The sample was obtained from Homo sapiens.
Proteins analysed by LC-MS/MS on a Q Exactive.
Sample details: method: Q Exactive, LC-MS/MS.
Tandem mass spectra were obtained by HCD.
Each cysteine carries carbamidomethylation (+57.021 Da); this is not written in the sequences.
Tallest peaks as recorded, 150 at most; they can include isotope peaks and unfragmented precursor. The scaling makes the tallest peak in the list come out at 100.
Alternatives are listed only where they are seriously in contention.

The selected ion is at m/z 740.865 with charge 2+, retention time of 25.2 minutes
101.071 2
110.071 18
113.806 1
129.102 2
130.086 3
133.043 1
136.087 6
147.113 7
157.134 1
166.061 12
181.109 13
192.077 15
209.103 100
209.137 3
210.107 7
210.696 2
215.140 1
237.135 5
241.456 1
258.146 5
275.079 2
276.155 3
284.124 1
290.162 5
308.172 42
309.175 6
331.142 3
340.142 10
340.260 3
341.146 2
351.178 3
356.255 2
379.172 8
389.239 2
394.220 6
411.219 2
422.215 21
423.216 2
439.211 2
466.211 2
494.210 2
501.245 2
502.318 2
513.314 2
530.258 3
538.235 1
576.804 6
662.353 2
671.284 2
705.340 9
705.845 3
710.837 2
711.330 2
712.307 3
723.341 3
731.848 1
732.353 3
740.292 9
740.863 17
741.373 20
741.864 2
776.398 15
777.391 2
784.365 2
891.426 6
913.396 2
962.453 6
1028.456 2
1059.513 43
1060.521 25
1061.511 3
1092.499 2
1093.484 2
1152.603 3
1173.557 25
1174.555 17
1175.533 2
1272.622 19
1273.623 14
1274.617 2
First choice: AHVNPADGGCLLEK - 99%
Modified residues: only the fixed ones
Formula: C62H101N19O21S
Calculated monoisotopic mass: 1479.7140 Da
Taxon: Homo sapiens
Precursor neutral mass: 1479.715 Da
Peak annotations: 209.103 b2+, 1059.513 y10+, 308.172 b3+, 1060.521 y10+ isotope, 1173.557 y11+, 422.215 b4+, 1272.622 y12+, 110.071 immonium H, 740.863 parent++, 1174.555 y11+ isotope, 776.398 y7+, 1273.623 y12+ isotope, 181.109 a2+, 705.340 b7+, 147.113 y1+, 210.107 b2+ isotope, 962.453 y9+, 394.220 a4+, 309.175 b3+ isotope, 891.426 y8+, 237.135 internal-HV, 290.162 b3-H2O+, 258.146 y2-H2O+, 331.142 internal-GCL, 276.155 y2+, 351.178 internal-HVN, 530.258 y10++, 130.086 y1-NH3+, 732.353 parent-NH3++, 341.146 internal-PADG, 389.239 y3+, 1274.617 y12+ 2nd isotope, 129.102 y1-H2O+, 662.353 y5+, 502.318 y4+, 423.216 b4+ isotope, 1092.499 b11+, 275.079 internal-GGC, 284.124 internal-PAD, 133.043 immonium C(cam), 538.235 b11-NH3++